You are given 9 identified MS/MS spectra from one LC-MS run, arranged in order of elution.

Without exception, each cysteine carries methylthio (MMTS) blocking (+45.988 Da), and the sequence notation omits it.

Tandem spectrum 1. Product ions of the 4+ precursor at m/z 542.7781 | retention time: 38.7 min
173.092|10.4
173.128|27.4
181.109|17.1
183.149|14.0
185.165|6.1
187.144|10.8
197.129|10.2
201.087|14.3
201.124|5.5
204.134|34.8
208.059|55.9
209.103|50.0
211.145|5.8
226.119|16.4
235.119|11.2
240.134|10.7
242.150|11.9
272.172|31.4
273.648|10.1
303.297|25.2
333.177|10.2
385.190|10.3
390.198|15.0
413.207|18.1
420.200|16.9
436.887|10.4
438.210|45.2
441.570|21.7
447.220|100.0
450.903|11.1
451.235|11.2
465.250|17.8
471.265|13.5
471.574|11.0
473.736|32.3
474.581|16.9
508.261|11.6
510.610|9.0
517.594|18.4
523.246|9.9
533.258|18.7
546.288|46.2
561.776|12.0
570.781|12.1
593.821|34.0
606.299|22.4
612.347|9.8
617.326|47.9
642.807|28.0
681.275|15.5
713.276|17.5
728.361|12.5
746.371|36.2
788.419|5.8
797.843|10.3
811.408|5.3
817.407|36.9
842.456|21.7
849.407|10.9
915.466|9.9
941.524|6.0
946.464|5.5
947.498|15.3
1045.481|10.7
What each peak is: 173.09 (internal-AE-CO) | 181.11 (a2+) | 183.15 (internal-PL-CO) | 201.09 (internal-AE) | 204.13 (y2+) | 209.10 (b2+) | 211.15 (internal-PL) | 235.12 (internal-PH) | 273.65 (y6++) | 333.18 (y3+) | 385.19 (b8++) | 390.20 (y4+) | 413.21 (b12+++) | 420.20 (b5-H2O+) | 438.21 (b5+) | 447.22 (y5+) | 450.90 (b13+++) | 451.24 (b13+++ 13C) | 474.58 (b14+++) | 508.26 (y21++++) | 517.59 (b15+++) | 546.29 (y6+) | 561.78 (b11-H2O++) | 570.78 (b11++) | 606.30 (internal-PHNKE) | 617.33 (y7+) | 728.36 (y8-H2O+) | 746.37 (y8+) | 811.41 (b16++) | 817.41 (y9+)
Top hit: HAASAPPHNKEPLAEAVGGEGK at M+1 (prob. 0.99)
Matched intensity: 55%
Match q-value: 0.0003
Measured neutral mass: 2167.083 Da (M+1 peak)

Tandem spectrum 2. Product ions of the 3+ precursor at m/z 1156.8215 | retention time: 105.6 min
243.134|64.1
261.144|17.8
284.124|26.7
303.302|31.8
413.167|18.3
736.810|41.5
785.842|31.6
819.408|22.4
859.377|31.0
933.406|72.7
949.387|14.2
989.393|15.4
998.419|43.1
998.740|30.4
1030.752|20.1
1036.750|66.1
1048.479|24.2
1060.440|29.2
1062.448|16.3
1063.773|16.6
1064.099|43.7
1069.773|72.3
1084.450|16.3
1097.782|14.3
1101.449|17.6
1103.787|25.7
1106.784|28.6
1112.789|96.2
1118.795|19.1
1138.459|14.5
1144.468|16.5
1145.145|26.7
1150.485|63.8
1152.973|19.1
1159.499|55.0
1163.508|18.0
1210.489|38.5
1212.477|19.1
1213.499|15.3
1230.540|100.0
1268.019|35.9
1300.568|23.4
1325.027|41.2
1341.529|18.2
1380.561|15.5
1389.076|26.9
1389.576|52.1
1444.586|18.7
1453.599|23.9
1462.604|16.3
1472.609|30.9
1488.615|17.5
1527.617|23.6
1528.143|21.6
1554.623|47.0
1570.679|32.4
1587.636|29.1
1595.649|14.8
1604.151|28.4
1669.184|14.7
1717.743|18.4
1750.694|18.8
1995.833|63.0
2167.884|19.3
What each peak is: 243.13 (y2-H2O+) | 261.14 (y2+) | 284.12 (b3+) | 413.17 (b4+) | 736.81 (y13++) | 785.84 (b14++) | 819.41 (y7+) | 859.38 (b15++) | 933.41 (b8+) | 949.39 (y16++) | 998.42 (b17++) | 1048.48 (y9+) | 1084.45 (b19++) | 1144.47 (b20-NH3++) | 1150.49 (prec-H2O+++) | 1152.97 (b20++) | 1159.50 (b10+) | 1163.51 (y10+) | 1210.49 (b21++) | 1213.50 (b11-NH3+) | 1230.54 (b11+) | 1268.02 (y22++) | 1300.57 (y11+) | 1325.03 (b23++) | 1380.56 (b24-NH3++) | 1389.08 (b24++) | 1389.58 (b24++ 13C) | 1444.59 (b25-H2O++) | 1453.60 (b25++) | 1462.60 (y25-NH3++) | 1472.61 (y13+) | 1528.14 (y26++) | 1554.62 (b27++) | 1570.68 (b14+) | 1587.64 (y14+) | 1595.65 (b28-NH3++) | 1604.15 (b28++) | 1717.74 (b15+) | 1750.69 (y15+) | 1995.83 (b17+) | 2167.88 (b19+)
Top hit: GPEENYSRPEAPNEFYDGDHDNDKESDVEI at M+1 (prob. 0.99)
Matched intensity: 66%
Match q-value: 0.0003
Measured neutral mass: 3467.443 Da (M+1 peak)

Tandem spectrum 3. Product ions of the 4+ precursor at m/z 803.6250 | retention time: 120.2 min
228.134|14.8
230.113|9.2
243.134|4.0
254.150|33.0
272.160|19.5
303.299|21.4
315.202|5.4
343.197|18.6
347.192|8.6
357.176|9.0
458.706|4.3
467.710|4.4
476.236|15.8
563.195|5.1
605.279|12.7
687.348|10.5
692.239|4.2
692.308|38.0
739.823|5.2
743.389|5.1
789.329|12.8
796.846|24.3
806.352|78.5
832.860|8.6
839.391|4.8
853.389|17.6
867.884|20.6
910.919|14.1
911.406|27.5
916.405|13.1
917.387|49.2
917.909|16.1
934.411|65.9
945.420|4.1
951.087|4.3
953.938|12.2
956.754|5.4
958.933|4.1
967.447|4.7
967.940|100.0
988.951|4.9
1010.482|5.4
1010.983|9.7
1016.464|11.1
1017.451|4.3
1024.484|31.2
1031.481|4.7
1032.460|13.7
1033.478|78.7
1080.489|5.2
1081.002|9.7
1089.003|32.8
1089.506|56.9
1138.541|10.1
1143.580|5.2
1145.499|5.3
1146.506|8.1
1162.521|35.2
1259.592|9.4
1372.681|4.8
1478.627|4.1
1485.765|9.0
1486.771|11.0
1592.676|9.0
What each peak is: 228.13 (internal-NL) | 230.11 (internal-SAA) | 243.13 (internal-EI) | 254.15 (b3-H2O+) | 272.16 (b3+) | 315.20 (a4+) | 343.20 (b4+) | 347.19 (y3+) | 357.18 (internal-ENL) | 458.71 (y8-H2O++) | 467.71 (y8++) | 476.24 (y4+) | 605.28 (y5+) | 692.31 (y6+) | 743.39 (b14++) | 789.33 (y7-NH3+) | 806.35 (y7+) | 910.92 (b17++) | 916.41 (y8-H2O+) | 917.39 (y8-NH3+) | 934.41 (y8+) | 958.93 (b18-H2O++) | 967.94 (b18++) | 1024.48 (b19++) | 1033.48 (y9+) | 1080.49 (b20-NH3++) | 1089.00 (b20++) | 1089.51 (b20++ 13C) | 1138.54 (b21++) | 1145.50 (y10-NH3+) | 1146.51 (y10-NH3+ 13C) | 1162.52 (y10+) | 1259.59 (b12+) | 1372.68 (b13+) | 1485.77 (b14+) | 1486.77 (b14+ 13C)
Top hit: ISAAPSDTHEIHLIGCENLEVQNSEEEAK at M+2 (prob. 0.99)
Matched intensity: 75%
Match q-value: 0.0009
Measured neutral mass: 3210.471 Da (M+2 peak)

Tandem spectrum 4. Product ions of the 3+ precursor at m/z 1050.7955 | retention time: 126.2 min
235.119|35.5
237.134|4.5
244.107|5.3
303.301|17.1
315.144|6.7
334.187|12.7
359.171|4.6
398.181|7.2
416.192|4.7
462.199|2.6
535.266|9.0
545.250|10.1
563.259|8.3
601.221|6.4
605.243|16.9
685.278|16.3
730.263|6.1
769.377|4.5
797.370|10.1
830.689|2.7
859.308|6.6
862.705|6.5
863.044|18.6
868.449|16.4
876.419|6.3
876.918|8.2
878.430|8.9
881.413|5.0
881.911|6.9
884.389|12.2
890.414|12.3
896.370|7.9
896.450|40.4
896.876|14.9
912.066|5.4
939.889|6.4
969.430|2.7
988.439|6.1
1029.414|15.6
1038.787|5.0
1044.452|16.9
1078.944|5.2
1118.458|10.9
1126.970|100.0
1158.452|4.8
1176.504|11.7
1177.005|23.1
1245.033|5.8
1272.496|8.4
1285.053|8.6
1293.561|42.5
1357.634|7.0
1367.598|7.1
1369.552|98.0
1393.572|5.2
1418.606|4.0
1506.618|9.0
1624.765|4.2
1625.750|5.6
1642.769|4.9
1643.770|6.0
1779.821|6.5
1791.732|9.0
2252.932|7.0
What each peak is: 235.12 (internal-PH) | 237.13 (internal-HV) | 244.11 (b2+) | 315.14 (b3+) | 334.19 (internal-PHV) | 398.18 (b4-H2O+) | 416.19 (b4+) | 462.20 (internal-PNYS) | 535.27 (a5+) | 545.25 (b5-H2O+) | 563.26 (b5+) | 601.22 (y4+) | 685.28 (y11++) | 730.26 (y5+) | 769.38 (a7+) | 797.37 (b7+) | 859.31 (y6+) | 878.43 (b8-H2O+) | 881.41 (b16-H2O++) | 881.91 (b16-H2O++ 13C) | 890.41 (b16++) | 896.37 (y15++) | 896.88 (y15++ 13C) | 939.89 (y16++) | 1029.41 (y8+) | 1044.45 (prec-NH3+++) | 1118.46 (y19-NH3++) | 1126.97 (y19++) | 1158.45 (y9+) | 1176.50 (y20++) | 1177.01 (y20++ 13C) | 1245.03 (y21++) | 1272.50 (y10+) | 1285.05 (y22-NH3++) | 1293.56 (y22++) | 1357.63 (b12+) | 1369.55 (y11+) | 1506.62 (y12+) | 1624.77 (b15-H2O+) | 1625.75 (b15-NH3+) | 1642.77 (b15+) | 1643.77 (b15+ 13C) | 1779.82 (b16+) | 1791.73 (y15+) | 2252.93 (y19+)
Top hit: WGATFPHVPNYSPSTHPNEGLEENYCR at M+2 (prob. 0.99)
Matched intensity: 77%
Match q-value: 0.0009
Measured neutral mass: 3149.365 Da (M+2 peak)

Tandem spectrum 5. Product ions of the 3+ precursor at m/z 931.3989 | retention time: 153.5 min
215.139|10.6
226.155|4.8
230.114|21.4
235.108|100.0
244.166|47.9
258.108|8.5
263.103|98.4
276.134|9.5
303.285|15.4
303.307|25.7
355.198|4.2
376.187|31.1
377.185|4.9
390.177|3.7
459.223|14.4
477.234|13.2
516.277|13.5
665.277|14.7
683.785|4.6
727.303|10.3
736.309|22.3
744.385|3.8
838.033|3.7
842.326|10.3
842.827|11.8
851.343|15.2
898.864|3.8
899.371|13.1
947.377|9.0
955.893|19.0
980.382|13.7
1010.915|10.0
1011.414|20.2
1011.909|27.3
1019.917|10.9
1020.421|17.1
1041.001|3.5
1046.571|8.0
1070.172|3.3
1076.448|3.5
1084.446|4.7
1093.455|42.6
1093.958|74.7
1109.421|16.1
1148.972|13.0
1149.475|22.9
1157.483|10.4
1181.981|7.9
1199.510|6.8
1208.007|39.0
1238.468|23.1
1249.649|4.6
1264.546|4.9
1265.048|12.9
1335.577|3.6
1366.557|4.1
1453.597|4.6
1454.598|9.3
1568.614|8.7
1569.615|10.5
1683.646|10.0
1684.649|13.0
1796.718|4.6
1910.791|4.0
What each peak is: 215.14 (internal-LT) | 226.16 (y2-H2O+) | 230.11 (internal-TQ) | 235.11 (a2+) | 244.17 (y2+) | 263.10 (b2+) | 276.13 (internal-QF) | 355.20 (y3-NH3+) | 376.19 (b3+) | 377.19 (internal-TQF) | 390.18 (internal-FQN) | 459.22 (b4-H2O+) | 477.23 (b4+) | 516.28 (y5+) | 665.28 (y6+) | 683.79 (y12++) | 727.30 (y13++) | 736.31 (y7+) | 842.33 (y15++) | 842.83 (y15++ 13C) | 851.34 (y8+) | 898.86 (y16++) | 899.37 (y16++ 13C) | 947.38 (y17-NH3++) | 955.89 (y17++) | 980.38 (y9+) | 1010.92 (y18-H2O++) | 1011.41 (y18-NH3++) | 1011.91 (y18-NH3++ 13C) | 1019.92 (y18++) | 1020.42 (y18++ 13C) | 1084.45 (y19-H2O++) | 1093.46 (y19++) | 1093.96 (y19++ 13C) | 1109.42 (y10+) | 1148.97 (y20-NH3++) | 1149.48 (y20-NH3++ 13C) | 1157.48 (y20++) | 1208.01 (y21++) | 1238.47 (y11+) | 1264.55 (y22++) | 1265.05 (y22++ 13C) | 1366.56 (y12+) | 1453.60 (y13+) | 1454.60 (y13+ 13C) | 1568.61 (y14+) | 1569.62 (y14+ 13C) | 1683.65 (y15+) | 1684.65 (y15+ 13C) | 1796.72 (y16+) | 1910.79 (y17+)
Top hit: DFLTQFQNLDDSKEEEDACGSQPK at M+2 (prob. 0.99)
Matched intensity: 91%
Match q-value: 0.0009
Measured neutral mass: 2791.175 Da (M+2 peak)

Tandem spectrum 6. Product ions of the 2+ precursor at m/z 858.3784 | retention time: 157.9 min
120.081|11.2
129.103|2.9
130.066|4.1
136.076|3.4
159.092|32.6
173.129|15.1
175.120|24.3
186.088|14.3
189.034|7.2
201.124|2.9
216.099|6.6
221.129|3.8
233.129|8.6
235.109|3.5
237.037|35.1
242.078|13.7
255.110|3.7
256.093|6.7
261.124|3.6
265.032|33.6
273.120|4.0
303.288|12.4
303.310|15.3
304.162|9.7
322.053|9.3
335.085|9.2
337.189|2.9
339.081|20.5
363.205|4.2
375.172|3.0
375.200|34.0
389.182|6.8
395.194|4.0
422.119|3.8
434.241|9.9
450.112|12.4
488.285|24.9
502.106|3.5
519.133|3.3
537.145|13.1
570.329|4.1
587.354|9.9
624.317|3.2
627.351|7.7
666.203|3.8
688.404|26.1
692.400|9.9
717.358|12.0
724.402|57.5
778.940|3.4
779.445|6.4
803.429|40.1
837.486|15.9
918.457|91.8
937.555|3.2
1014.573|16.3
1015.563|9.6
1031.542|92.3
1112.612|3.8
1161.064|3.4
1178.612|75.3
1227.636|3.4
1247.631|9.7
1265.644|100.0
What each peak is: 120.08 (imm F) | 173.13 (internal-TV-CO) | 175.12 (y1+) | 186.09 (internal-GQ) | 201.12 (internal-TV) | 216.10 (internal-QS) | 235.11 (internal-SF) | 237.04 (a2+) | 255.11 (internal-GQS-H2O) | 265.03 (b2+) | 273.12 (internal-GQS) | 304.16 (y2+) | 322.05 (b3+) | 335.09 (internal-CGQ) | 375.20 (y3+) | 422.12 (a4+) | 450.11 (b4+) | 488.29 (y4+) | 519.13 (b5-H2O+) | 537.15 (b5+) | 570.33 (y5-NH3+) | 587.35 (y5+) | 624.32 (y11-H2O++) | 666.20 (b6-H2O+) | 688.40 (y6+) | 717.36 (y13-NH3++) | 803.43 (y7+) | 918.46 (y8+) | 1031.54 (y9+) | 1178.61 (y10+) | 1247.63 (y11-H2O+) | 1265.64 (y11+)
Top hit: DCGQSFLDDTVIAER at M+1 (prob. 0.99)
Matched intensity: 71%
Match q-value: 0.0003
Measured neutral mass: 1714.742 Da (M+1 peak)

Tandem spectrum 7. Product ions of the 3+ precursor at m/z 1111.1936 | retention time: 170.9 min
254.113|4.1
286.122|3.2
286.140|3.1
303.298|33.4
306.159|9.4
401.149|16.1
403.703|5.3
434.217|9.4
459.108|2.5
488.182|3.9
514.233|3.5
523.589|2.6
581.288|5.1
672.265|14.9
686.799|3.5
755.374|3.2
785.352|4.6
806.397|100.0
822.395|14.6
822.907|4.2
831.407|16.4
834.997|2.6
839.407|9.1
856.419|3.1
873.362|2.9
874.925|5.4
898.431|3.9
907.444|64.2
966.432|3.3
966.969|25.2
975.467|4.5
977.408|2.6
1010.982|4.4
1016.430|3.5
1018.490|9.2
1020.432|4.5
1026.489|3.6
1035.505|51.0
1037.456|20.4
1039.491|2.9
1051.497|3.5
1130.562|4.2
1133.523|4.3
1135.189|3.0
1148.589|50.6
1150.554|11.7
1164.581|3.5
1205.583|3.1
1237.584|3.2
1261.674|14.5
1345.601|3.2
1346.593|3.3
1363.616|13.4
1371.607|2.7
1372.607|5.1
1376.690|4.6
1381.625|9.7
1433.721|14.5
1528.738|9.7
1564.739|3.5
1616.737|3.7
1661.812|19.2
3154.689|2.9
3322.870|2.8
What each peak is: 286.12 (internal-PMG) | 286.14 (internal-GDI) | 306.16 (y2+) | 401.15 (internal-PMGD) | 403.70 (y6++) | 434.22 (y3+) | 514.23 (internal-PMGDI) | 581.29 (y4+) | 806.40 (y6+) | 822.40 (y14-H2O++) | 822.91 (y14-NH3++) | 831.41 (y14++) | 873.36 (b9-NH3+) | 874.93 (y15++) | 907.44 (y7+) | 1018.49 (y18++) | 1020.43 (b10-NH3+) | 1035.51 (y8+) | 1037.46 (b10+) | 1133.52 (b11-NH3+) | 1148.59 (y9+) | 1237.58 (b12+) | 1261.67 (y10+) | 1363.62 (b14-H2O+) | 1376.69 (y11+) | 1381.63 (b14+) | 1433.72 (y12+) | 1661.81 (y14+)
Top hit: IASSSSENNFLSGSP(+15.99)SSPMGDILQTPQFQMR at M+2 (prob. 0.90)
Matched intensity: 70%
Measured neutral mass: 3330.559 Da (M+2 peak)

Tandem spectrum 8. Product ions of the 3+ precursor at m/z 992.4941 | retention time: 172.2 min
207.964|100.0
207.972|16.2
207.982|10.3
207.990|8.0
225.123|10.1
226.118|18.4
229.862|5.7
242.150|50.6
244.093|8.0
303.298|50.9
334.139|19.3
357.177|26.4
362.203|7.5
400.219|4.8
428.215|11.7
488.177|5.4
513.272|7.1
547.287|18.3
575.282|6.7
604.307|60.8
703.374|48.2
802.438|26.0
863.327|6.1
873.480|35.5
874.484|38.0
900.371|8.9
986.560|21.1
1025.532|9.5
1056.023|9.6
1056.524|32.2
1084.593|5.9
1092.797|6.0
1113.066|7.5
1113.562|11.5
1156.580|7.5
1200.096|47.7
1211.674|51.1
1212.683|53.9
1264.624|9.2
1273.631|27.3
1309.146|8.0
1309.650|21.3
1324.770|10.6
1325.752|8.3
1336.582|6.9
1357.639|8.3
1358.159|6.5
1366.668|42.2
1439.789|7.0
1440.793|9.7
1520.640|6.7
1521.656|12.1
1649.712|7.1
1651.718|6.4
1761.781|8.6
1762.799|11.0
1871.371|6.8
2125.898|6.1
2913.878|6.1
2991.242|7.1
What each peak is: 225.12 (b2-NH3+) | 226.12 (internal-PQ) | 242.15 (b2+) | 244.09 (internal-QD) | 334.14 (internal-DAF) | 357.18 (b3+) | 362.20 (y4+) | 400.22 (a4+) | 428.22 (b4+) | 547.29 (y6+) | 575.28 (b5+) | 604.31 (y7+) | 703.37 (y8+) | 802.44 (y9+) | 873.48 (y10+) | 874.48 (y10+ 13C) | 986.56 (y11+) | 1056.52 (y21++) | 1113.07 (y22++) | 1113.56 (y22++ 13C) | 1156.58 (y23++) | 1200.10 (y24++) | 1211.67 (y13+) | 1212.68 (y13+ 13C) | 1264.62 (y25-H2O++) | 1273.63 (y25++) | 1309.15 (y26++) | 1309.65 (y26++ 13C) | 1324.77 (y14+) | 1357.64 (y27-H2O++) | 1358.16 (y27-NH3++) | 1366.67 (y27++) | 1439.79 (y15+) | 1440.79 (y15+ 13C) | 1649.71 (b15+) | 1762.80 (b16+)
Top hit: LQDAFSSIGQ(+0.98)SCHLDLPQIAVVGGQSAGK at M+2 (prob. 0.90)
Matched intensity: 71%
Measured neutral mass: 2974.460 Da (M+2 peak)

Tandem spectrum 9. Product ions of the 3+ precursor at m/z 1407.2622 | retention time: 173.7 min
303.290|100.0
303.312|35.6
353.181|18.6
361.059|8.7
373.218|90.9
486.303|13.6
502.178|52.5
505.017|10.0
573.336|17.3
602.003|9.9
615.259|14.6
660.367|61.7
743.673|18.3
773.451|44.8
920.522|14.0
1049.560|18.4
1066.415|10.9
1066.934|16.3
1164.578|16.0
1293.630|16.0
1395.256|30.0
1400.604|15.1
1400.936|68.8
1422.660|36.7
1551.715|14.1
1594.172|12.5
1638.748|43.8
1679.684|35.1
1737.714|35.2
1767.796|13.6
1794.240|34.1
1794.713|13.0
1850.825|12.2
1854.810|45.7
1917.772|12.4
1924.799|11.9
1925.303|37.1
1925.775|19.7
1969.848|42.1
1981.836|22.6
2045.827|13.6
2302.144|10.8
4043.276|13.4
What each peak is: 353.18 (b3-NH3+) | 373.22 (y3+) | 486.30 (y4+) | 502.18 (b4-NH3+) | 573.34 (y5+) | 615.26 (b5-NH3+) | 660.37 (y6+) | 773.45 (y7+) | 920.52 (y8+) | 1049.56 (y9+) | 1066.93 (b18-H2O++) | 1164.58 (y10+) | 1293.63 (y11+) | 1400.60 (b12-H2O+) | 1400.94 (prec-H2O+++) | 1422.66 (y12+) | 1551.72 (y13+) | 1594.17 (y27++) | 1638.75 (y14+) | 1737.71 (y30++) | 1767.80 (y15+) | 1794.24 (y31++) | 1854.81 (y16+) | 1917.77 (b16-NH3+) | 1925.30 (y33++) | 1969.85 (y17+) | 1981.84 (y34++) | 2045.83 (y35++)
Top hit: QQLCLLDGDDRDQ(+0.98)EEEESVDSESEEEDEFISSLPTR at M+1 (prob. 0.90)
Matched intensity: 71%
Measured neutral mass: 4218.765 Da (M+1 peak)

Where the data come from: Source species: Mus musculus. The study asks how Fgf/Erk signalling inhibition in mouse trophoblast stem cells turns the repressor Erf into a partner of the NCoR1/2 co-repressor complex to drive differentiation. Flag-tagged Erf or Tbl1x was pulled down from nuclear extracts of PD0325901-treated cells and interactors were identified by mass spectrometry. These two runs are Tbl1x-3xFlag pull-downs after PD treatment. Experimental condition: strain: TSGFP trophoblast stem cell line; material: trophoblast stem cells; genotype: Tbl1x-3xFlag overexpression; treatment: PD0325901; dose: 3 µM; extract: anti-FLAG co-immunoprecipitation of nuclear extract, on-bead digest; method: Q Exactive HF. Digestion of the proteins employed trypsin. Fragmentation used: HCD.